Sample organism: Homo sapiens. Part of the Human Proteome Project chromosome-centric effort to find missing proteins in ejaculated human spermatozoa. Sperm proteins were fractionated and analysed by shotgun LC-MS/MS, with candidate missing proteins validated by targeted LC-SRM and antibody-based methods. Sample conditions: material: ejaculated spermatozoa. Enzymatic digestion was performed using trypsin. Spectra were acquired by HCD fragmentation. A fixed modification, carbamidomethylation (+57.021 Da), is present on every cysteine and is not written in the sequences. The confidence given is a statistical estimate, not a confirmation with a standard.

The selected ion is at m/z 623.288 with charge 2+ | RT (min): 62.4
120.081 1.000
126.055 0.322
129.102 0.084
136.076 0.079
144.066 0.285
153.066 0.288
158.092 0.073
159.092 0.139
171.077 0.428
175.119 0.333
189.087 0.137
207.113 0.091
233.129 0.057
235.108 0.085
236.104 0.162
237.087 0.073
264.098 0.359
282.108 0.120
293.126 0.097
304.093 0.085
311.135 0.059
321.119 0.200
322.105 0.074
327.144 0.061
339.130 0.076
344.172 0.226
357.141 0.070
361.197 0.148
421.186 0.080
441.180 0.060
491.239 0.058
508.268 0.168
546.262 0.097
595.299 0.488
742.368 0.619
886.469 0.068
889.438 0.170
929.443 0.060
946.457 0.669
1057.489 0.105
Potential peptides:
1. (ac)-EQGFFSFWR: confident
Modifications: acetylation on the N-terminus | Share of listed intensity explained: 64% | Protein match: ADP/ATP translocase 4 (SLC25A31, Q9H0C2) | Measured neutral mass: 1244.561 Da | Order taken from the database: E1-Q2
Annotated peaks:
120.081 1.000 <Imm-F>
126.055 0.322 <none>
129.102 0.084 <none>
136.076 0.079 <none>
144.066 0.285 <a1+>
153.066 0.288 <none>
158.092 0.073 <y1-NH3+>
159.092 0.139 <Imm-W>
171.077 0.428 <none>
175.119 0.333 <y1+>
189.087 0.137 <none>
207.113 0.091 <internal FS-CO>
233.129 0.057 <none>
235.108 0.085 <internal FS>
236.104 0.162 <none>
237.087 0.073 <none>
264.098 0.359 <none>
282.108 0.120 <b2-H2O+>
293.126 0.097 <none>
304.093 0.085 <none>
311.135 0.059 <none>
321.119 0.200 <none>
322.105 0.074 <none>
327.144 0.061 <none>
339.130 0.076 <b3-H2O+>
344.172 0.226 <y2-NH3+>
357.141 0.070 <b3+>
361.197 0.148 <y2+>
421.186 0.080 <internal SFW>
441.180 0.060 <none>
491.239 0.058 <y3-NH3+>
508.268 0.168 <y3+>
546.262 0.097 <none>
595.299 0.488 <y4+>
742.368 0.619 <y5+>
886.469 0.068 <none>
889.438 0.170 <y6+>
929.443 0.060 <none>
946.457 0.669 <y7+>
1057.489 0.105 <y8-NH3+>